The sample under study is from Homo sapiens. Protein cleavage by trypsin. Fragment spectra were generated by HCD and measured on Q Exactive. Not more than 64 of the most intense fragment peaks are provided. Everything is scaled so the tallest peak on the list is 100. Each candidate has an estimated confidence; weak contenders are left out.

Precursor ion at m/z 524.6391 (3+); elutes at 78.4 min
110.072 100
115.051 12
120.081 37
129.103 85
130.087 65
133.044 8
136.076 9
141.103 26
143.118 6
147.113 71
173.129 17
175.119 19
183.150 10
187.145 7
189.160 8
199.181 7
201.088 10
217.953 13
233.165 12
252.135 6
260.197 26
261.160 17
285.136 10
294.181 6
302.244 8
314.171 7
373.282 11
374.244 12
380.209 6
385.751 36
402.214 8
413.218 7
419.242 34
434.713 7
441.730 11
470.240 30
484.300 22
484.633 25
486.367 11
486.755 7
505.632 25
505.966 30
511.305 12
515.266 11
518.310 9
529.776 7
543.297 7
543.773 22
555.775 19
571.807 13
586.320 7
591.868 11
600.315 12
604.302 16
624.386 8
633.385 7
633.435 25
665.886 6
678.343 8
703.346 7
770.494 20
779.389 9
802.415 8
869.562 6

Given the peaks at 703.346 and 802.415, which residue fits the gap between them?
The gap amounts to 99.069; the matching residue is valine (V) at residue mass 99.068.

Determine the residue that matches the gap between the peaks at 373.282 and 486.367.
Gap of 113.085 observed, consistent with residue mass 113.084 for leucine or isoleucine (L/I).

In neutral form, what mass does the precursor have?
That works out to 1570.895 Da: (m/z − 1.00728) × 3.

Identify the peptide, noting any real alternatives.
{"K(+114.04)M(+15.99)AELVHFLLLK": 0.99}

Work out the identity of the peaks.
110.07	immonium H
129.10	y1-H2O
147.11	y1
130.09	y1-NH3
120.08	immonium F
385.75	y6++
470.24	b7++
260.20	y2
633.44	y5
543.77	b8++
770.49	y6
600.32	b9++
511.31	internal HFLL
374.24	internal FLL
373.28	y3
591.87	y10++
486.37	y4
285.14	internal HF
201.09	internal AE
802.42	b6
187.15	y3++
314.17	internal AEL
703.35	b5
869.56	y7
Another precursor seems to contribute: LFM(+15.99)HHVSLEPITC(+57.02)VPFR (4+), giving y1 175.12, b2 261.16, y3 419.24, y4 518.31, y5 678.34, y6 779.39